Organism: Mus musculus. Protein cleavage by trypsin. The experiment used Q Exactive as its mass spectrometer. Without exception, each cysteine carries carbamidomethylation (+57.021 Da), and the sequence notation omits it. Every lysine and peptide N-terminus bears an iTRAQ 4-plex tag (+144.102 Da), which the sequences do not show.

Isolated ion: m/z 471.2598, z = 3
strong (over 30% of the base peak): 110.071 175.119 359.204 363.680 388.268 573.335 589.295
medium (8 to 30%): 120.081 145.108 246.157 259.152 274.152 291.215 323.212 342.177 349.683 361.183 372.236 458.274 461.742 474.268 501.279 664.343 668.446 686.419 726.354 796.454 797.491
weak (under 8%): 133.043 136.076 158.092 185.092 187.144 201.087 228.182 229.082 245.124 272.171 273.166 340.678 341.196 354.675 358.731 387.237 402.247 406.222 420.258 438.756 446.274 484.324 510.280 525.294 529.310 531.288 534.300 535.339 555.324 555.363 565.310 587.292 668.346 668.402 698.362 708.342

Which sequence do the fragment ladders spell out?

The precursor appears at m/z 471.2598 with charge 3+; its neutral mass is 1410.758 Da.

y series | from C-terminus | start H2O + H+ (19.018):
y1 175.119: +156.101 = R
y3 359.204: +184.085 = possibly P + S
y5 573.335: +214.131 = possibly L/I + T
y6 686.419: +113.084 = L/I
Last y -> MH+ (whole peptide): 725.35 = an unread stretch

b-ion series, N-terminus onward, starting at 1.007 (a proton):
b1 274.152: +273.145 = E with the terminal +144.10
b2 361.183: +87.031 = S
b3 474.268: +113.085 = L/I
b4 589.295: +115.027 = D
b5 726.354: +137.059 = H

Combined: ESLDHL[214.131 Da][184.085 Da]R. These steps give only the mass of each gap. L = Leu or Ile.

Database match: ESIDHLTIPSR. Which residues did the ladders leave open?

TI accounts for the 214.131 gap (calc. 214.132).
PS accounts for the 184.085 gap (calc. 184.085).
The whole peptide comes to 1410.759 Da, against 1410.758 measured.

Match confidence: very strong, 99%
Fragment assignments:
589.30: b4
110.07: imm H
573.34: y5
175.12: y1
359.20: y3
363.68: b5++
342.18: y3-NH3
686.42: y6
145.11: cleaved tag
274.15: b1
726.35: b5
361.18: b2
461.74: b7-H2O++
474.27: b3
246.16: a1
158.09: y1-NH3
698.36: a5
555.32: y5-H2O
446.27: a3
245.12: y2-NH3
354.68: b5-H2O++
708.34: b5-H2O
341.20: y3-H2O
185.09: internal PS